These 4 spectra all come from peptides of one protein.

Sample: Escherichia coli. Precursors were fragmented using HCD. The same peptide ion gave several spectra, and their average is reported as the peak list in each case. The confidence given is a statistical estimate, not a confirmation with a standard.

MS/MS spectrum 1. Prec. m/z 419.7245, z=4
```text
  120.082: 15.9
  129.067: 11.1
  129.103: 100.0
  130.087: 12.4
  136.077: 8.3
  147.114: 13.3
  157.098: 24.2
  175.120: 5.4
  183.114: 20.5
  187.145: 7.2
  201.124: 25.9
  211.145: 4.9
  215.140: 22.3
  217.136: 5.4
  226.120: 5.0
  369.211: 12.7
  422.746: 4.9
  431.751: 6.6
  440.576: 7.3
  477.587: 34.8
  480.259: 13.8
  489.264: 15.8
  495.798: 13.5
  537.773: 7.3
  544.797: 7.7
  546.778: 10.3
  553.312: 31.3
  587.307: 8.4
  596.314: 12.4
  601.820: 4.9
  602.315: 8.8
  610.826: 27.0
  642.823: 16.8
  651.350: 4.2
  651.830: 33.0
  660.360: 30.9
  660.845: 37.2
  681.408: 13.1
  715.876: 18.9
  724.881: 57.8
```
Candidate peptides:
1. AGVEVDDRGFIRVDK [0.99]
Annotated peaks: y1 +K (147.114), y8++ (495.798), y9++ +D (553.312), y9+++ (369.211), y10++ +D (610.826), y11++ +V (660.360), y11+++ (440.576), y12++ +E (724.881), b2 +AG (129.067), y1-H2O (129.103), y1-NH3 (130.087), y9-NH3++ (544.797), y10-H2O++ (601.820), y10-NH3++ (602.315), y11-H2O++ (651.350), y12-H2O++ (715.876), int. GV (157.098), immonium F (120.082)

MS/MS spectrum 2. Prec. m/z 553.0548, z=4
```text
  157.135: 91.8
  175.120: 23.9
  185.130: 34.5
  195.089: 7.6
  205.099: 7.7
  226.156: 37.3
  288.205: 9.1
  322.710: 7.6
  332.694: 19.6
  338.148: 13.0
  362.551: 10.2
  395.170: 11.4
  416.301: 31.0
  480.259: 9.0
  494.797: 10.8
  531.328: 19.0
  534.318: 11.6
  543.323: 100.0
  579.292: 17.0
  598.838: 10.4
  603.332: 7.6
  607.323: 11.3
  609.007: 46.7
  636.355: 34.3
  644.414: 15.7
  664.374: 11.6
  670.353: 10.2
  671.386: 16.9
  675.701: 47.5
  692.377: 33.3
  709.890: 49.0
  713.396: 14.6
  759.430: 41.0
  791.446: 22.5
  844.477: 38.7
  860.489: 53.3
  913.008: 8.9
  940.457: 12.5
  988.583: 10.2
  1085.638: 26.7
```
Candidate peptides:
1. ALAEHGIVFGEPKTDIDKIR [0.99]
Annotated peaks: y1 +R (175.120), y2 +I (288.205), y3 +K (416.301), y4 +D (531.328), y5 +I (644.414), y5++ (322.710), y7 +TD (860.489), y8 +K (988.583), y8++ (494.797), y9 +P (1085.638), y9++ (543.323), y9+++ (362.551), y11++ +GE (636.355), y12++ +F (709.890), y15++ +GIV (844.477), y16++ +H (913.008), y16+++ (609.007), y18+++ +AE (675.701), y19+++ +L (713.396), b2 +AL (185.130), b6 (579.292), b7 +I (692.377), b8 +V (791.446), y9-H2O++ (534.318), y10-H2O++ (598.838), a2 (157.135), a7 (664.374), int. HG (195.089), int. FG (205.099), int. PK (226.156), int. AEH (338.148), int. AEHG (395.170), int. PKTDID (670.353)

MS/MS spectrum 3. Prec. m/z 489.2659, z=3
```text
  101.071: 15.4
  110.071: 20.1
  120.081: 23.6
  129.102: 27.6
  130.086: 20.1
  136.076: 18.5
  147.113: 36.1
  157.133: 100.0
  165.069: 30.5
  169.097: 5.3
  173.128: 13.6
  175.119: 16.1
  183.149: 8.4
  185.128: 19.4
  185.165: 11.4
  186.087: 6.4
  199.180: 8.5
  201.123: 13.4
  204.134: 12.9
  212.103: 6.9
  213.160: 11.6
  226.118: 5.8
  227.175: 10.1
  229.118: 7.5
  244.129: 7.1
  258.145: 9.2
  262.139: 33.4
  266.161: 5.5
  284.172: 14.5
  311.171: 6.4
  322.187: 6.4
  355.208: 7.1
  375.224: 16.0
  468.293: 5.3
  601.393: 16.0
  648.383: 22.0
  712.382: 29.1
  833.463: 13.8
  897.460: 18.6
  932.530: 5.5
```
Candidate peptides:
1. AIGDIVGQPM[Oxidation]LAHK [0.99]
Annotated peaks: y1 +K (147.113), y2 +H (284.172), y3 +A (355.208), y4 +L (468.293), y6 +PM[Oxidation] (712.382), y8 +GQ (897.460), b2 +AI (185.128), y1-H2O (129.102), y1-NH3 (130.086), y2-H2O (266.161), y6-CH4SO (648.383), y8-CH4SO (833.463), y9-CH4SO (932.530), a2 (157.133), int. IV-CO (185.165), int. GQ (186.087), int. DI-CO (201.123), int. IV (213.160), int. QP (226.118), int. DI (229.118), int. LAH (322.187), immonium Q (101.071), immonium H (110.071)

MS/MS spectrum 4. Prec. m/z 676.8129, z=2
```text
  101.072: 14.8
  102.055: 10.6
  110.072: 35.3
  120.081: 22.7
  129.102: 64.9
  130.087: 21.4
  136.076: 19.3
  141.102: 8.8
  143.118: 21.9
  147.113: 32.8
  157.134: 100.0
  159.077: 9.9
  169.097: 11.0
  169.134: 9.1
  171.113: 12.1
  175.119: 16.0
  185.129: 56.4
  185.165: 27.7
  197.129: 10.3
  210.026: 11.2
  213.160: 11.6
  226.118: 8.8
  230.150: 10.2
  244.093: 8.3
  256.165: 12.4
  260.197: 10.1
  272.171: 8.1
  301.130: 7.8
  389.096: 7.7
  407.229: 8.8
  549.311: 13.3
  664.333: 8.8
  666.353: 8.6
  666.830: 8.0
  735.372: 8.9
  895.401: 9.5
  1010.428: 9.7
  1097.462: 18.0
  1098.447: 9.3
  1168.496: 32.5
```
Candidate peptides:
1. AIASDC[Carbamidomethyl]ADGMTKL [0.99]
Annotated peaks: y2 +KL (260.197), y5 +GMT (549.311), y6 +D (664.333), y7 +A (735.372), y8 +C[Carbamidomethyl] (895.401), y9 +D (1010.428), y10 +S (1097.462), y11 +A (1168.496), b2 +AI (185.129), b3 +A (256.165), a2 (157.134), int. ADG (244.093)

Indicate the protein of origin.
Dihydrolipoyl dehydrogenase (lpdA, P0A9P0).

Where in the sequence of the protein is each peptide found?
ALAEHGIVFGEPKTDIDKIR (68-87), AGVEVDDRGFIRVDK (285-299), AIGDIVGQPMLAHK (310-323), AIASDCADGMTKL (387-399).

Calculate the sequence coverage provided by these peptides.
In residues: 62 of 474, or 13%.